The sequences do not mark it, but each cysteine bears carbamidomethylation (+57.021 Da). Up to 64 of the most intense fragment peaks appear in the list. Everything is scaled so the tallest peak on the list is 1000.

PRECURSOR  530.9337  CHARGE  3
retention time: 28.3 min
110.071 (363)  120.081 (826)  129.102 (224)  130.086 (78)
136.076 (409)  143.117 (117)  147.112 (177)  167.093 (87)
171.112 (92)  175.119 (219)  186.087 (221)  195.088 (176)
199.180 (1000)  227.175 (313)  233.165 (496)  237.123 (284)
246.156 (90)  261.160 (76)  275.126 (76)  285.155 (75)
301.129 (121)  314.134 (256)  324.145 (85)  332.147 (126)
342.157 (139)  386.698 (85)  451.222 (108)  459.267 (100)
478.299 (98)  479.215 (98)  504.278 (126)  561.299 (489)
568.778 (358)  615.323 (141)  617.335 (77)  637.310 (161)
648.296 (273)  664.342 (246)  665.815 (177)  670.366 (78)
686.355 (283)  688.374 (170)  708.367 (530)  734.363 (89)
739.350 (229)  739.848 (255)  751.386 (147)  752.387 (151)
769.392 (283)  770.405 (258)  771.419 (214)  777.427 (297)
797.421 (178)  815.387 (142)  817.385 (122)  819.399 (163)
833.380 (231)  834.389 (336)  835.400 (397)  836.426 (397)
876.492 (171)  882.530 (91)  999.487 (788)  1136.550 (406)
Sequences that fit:
1. LFGHHYQFGSIRE	99%
Modified residues: none; Intensity explained: 44%; Backbone bonds with an ion: 9 of 12; Protein match: Ethanolamine ammonia-lyase large subunit (eutB, E6MIA1); Position in protein: 7-19; Termini: one end was not made by the enzyme
Peaks accounted for: {"imm(H)": 110.071, "imm(F)": 120.081, "imm(Y)": 136.076, "a2": 233.165, "b2": 261.160, "internal GHH": 332.147, "internal FGH": 342.157, "internal FGHH": 479.215, "y4": 504.278, "y5": 561.299, "y9^2+": 568.778, "y10^2+": 637.310, "y11^2+": 665.815, "y6": 708.367, "y12^2+": 739.350, "y12^2+ iso1": 739.848, "y7-17": 819.399, "y7": 836.426, "y8": 999.487, "y9": 1136.550}

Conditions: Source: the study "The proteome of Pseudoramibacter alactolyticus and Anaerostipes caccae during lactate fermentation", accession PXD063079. The study covers Anaerostipes caccae and Pseudoramibacter alactolyticus. Sample conditions: material: cells; time: mid-exponential phase. Peptides were produced with trypsin as the protease. Spectra from Q Exactive, fragmentation method HCD.